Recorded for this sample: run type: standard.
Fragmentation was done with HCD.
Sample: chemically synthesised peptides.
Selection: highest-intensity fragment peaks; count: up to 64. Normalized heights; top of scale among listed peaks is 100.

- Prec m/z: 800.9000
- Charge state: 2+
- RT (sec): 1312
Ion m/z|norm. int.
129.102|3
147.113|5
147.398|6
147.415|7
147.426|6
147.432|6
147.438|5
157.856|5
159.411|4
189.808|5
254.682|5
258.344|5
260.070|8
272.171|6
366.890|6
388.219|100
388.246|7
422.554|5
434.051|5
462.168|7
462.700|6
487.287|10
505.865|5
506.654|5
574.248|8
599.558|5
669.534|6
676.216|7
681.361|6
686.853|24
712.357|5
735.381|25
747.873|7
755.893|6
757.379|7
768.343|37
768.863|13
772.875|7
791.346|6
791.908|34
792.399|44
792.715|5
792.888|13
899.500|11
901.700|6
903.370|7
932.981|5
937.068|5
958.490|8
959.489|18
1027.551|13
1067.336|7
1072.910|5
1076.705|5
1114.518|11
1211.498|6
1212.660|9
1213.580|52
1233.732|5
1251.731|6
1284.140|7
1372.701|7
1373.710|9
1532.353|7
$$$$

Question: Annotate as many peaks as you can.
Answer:
147.113	y(1) +K
388.219	y(4) +PGS
487.287	y(5) +V
899.500	y(9)
1027.551	y(10) +Q
1212.660	y(12) +GK
1372.701	y(13) +C[Carbamidomethyl]
686.853	y(13)^2
735.381	y(14)^2 +P
574.248	b(5)
1114.518	b(10)
1213.580	b(11) +V
129.102	y(1)-18
1373.710	y(13) 13C

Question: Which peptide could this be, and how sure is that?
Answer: MPC[Carbamidomethyl]GKQGNLQVPGSK (prob. 0.99)

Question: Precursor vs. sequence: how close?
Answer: -0.4 ppm, based on a calculated m/z of 800.9003.

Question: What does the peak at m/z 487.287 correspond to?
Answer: m/z 487.287 is identified as y(5), representing the last 5 residues (VPGSK), charge 1+.